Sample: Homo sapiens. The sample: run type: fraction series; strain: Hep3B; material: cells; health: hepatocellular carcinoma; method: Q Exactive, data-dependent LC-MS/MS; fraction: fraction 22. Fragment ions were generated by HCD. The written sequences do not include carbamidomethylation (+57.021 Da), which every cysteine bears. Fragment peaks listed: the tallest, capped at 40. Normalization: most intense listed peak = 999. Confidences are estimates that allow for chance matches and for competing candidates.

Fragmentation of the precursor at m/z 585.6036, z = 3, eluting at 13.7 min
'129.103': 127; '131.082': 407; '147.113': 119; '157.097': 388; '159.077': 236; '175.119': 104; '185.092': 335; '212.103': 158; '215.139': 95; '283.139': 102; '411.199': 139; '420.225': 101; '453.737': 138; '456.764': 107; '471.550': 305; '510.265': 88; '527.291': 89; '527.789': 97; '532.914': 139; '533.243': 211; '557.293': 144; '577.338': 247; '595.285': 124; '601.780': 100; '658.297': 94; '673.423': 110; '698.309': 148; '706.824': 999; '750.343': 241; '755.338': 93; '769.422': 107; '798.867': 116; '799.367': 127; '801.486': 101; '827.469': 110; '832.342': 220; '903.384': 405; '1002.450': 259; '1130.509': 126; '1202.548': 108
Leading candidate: SAPSPNAQVACDHCLK (confidence 99%)
Modifications: only the fixed ones
Elemental formula: C71H115N23O25S2
Theoretical neutral mass: 1753.7876 Da
Precursor error: +0.8 ppm
Backbone bonds with an ion: 11 of 15
Taxon: Homo sapiens
Order not shown by the fragments: S1-A2, N6-A7, C11-D12, C14-L15
Peaks accounted for: 706.82 (y(12)++) | 131.08 (a(2)) | 903.38 (y(7)) | 157.10 (int PS-CO) | 185.09 (int PS) | 1002.45 (y(8)) | 750.34 (y(13)++) | 159.08 (b(2)) | 832.34 (y(6)) | 533.24 (y(14)+++ 13C) | 212.10 (int PN) | 698.31 (y(12)-NH3++) | 557.29 (y(4)) | 411.20 (int PNAQ) | 532.91 (y(14)+++) | 129.10 (y(1)-H2O) | 799.37 (y(14)++ 13C) | 1130.51 (y(9)) | 595.29 (int PSPNAQ) | 147.11 (y(1)) | 798.87 (y(14)++) | 283.14 (int PNA) | 420.23 (y(3)) | 658.30 (y(11)++) | 510.27 (int PNAQV)